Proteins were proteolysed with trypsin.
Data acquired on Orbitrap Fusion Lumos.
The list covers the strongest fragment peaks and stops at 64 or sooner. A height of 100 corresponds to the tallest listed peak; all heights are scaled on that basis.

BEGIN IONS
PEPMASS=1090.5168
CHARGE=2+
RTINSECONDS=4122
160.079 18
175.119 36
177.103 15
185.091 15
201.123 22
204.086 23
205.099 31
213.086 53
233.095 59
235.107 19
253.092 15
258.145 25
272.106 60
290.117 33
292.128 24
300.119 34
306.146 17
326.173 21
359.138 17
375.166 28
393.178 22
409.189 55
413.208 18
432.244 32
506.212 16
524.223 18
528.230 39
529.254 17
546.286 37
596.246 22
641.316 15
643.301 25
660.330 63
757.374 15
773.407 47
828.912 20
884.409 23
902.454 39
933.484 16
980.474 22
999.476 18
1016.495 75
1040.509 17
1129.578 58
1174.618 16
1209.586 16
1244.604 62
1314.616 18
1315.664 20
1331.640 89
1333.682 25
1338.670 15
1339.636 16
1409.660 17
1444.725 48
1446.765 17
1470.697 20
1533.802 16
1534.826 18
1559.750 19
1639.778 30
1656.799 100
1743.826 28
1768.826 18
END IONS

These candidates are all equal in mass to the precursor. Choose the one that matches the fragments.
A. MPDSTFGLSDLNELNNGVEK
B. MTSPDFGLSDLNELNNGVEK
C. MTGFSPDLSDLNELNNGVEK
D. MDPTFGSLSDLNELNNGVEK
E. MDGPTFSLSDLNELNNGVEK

Option C: MTGFSPDLSDLNELNNGVEK. Matched b and y ions by option: 10 for A, 11 for B, 17 for C, 10 for D and 10 for E.

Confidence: 99%
Assignments: SP internal (185.09) | LS internal (201.12) | a2 (205.10) | PD internal (213.09) | b2 (233.10) | FS internal (235.11) | y2-18 (258.15) | b3-18 (272.11) | b3 (290.12) | GFS internal (292.13) | SPD internal (300.12) | TGF internal (306.15) | PDL internal (326.17) | TGFS internal (393.18) | y4 (432.24) | b5-18 (506.21) | b5 (524.22) | PDLSD internal (528.23) | y5-17 (529.25) | y5 (546.29) | PDLSDL internal (641.32) | y6-17 (643.30) | y6 (660.33) | y7 (773.41) | y15^2 (828.91) | y8 (902.45) | y9-17 (999.48) | y9 (1016.50) | y10 (1129.58) | y11 (1244.60) | y12-17 (1314.62) | y12 (1331.64) | y13 (1444.73) | y14 (1559.75) | y15-17 (1639.78) | y15 (1656.80) | y16 (1743.83)